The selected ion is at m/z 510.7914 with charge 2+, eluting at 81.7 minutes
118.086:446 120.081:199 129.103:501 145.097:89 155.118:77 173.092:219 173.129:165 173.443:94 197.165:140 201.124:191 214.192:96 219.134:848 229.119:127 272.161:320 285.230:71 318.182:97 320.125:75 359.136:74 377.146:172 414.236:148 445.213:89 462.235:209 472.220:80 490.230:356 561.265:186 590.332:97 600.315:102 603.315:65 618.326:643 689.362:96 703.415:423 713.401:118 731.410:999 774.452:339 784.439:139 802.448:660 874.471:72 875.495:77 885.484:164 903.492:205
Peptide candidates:
  KIGDFGLATV (75%)
  KLGDFGLATV (20%)
Annotation (top candidate):
* 118.086 = y1
* 219.134 = y2
* 414.236 = b4
* 618.326 = b6
* 731.410 = b7
* 802.448 = b8
* 903.492 = b9
* 201.124 = y2-18
* 272.161 = y3-18
* 874.471 = y9-18
* 600.315 = b6-18
* 713.401 = b7-18
* 784.439 = b8-18
* 885.484 = b9-18
* 214.192 = a2
* 590.332 = a6
* 703.415 = a7
* 774.452 = a8
* 875.495 = a9
* 145.097 = internal AT-28
* 173.092 = internal AT
* 318.182 = internal FGL
* 320.125 = internal GDF
* 377.146 = internal GDFG
* 120.081 = immonium F

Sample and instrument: The sample was sourced from Homo sapiens. The analysis was done without digesting the sample with a protease. Spectrometer: Orbitrap Fusion.